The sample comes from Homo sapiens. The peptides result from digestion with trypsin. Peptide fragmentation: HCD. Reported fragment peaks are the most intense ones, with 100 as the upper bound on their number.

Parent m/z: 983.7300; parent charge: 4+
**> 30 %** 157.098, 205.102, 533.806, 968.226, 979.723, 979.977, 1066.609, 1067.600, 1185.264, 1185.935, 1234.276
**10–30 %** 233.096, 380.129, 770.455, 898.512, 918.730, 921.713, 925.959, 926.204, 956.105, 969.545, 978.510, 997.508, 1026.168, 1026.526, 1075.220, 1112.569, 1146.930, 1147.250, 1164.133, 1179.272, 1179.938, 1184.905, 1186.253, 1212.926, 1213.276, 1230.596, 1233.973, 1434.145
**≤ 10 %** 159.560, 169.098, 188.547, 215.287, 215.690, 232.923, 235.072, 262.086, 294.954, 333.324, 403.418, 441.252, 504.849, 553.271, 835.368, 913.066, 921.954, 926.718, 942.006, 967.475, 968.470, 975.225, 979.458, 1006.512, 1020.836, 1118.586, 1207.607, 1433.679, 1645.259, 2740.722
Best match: TMM[+15.9949]NSQFSGHLQNDTLVEHHEQTALPAQEQLRPK
Estimated probability: 85%
Could also be: anything else (prob. 15%)
Molecular formula: C166H263N51O56S2; Precursor error: +4.3 ppm; Matched intensity: 34%; Cleavages seen: 10 of 33; Protein's organism: Homo sapiens; Precursor neutral mass: 3930.891 Da
What each peak is: y9 = 1066.609 | y9(2+) = 533.806 | a2 = 205.102 | y17-18(2+) = 997.508 | y28(3+) = 1075.220 | y31(3+) = 1184.905 | y6 = 770.455 | b2 = 233.096 | y7 = 898.512 | y30(3+) = 1146.930 | y8 = 969.545 | b3 = 380.129 | b25(3+) = 956.105 | y17(2+) = 1006.512 | y7-17(2+) = 441.252 | parent-17(4+) = 979.458 | y16(2+) = 942.006